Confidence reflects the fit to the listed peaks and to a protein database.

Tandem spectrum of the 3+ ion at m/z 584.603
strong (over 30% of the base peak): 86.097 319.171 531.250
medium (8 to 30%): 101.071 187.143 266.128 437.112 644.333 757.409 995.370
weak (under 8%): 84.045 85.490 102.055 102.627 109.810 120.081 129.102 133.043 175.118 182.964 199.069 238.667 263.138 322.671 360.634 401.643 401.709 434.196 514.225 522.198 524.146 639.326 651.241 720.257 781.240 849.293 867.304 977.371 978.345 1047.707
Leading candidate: TLC[+57.0215]M[+15.9949]ESEQILPDGSR - 0.99
Modifications: carbamidomethylation on C3 and oxidation on M4
Formula: C70H118N20O28S2
Monoisotopic mass: 1750.7866 Da
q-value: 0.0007
Observed mass: 1750.787 Da
Order not fixed by the main ion series: T1-M4, S6-E7, G13-S14
Peak identities:
  84.045 imm E-H2O
  86.097 imm L/I
  101.071 imm Q
  102.055 imm E
  133.043 imm C(cam)
  175.118 y1
  187.143 a2
  266.128 y5^2+
  319.171 y3
  322.671 y6^2+
  434.196 y4
  437.112 int. C[+57.0215]M[+15.9949]E
  514.225 y5-NH3
  522.198 b4
  524.146 int. C[+57.0215]M[+15.9949]ES
  531.250 y5
  644.333 y6
  651.241 b5
  720.257 b6-H2O
  757.409 y7
  849.293 b7-H2O
  867.304 b7
  977.371 b8-H2O
  978.345 b8-NH3
  995.370 b8

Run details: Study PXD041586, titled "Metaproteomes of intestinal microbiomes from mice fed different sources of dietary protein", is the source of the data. Sample details: strain: C57BL/6J; material: feces; treatment: 20% casein protein diet. The digesting enzyme was trypsin. Run on Q Exactive HF, fragmented with HCD.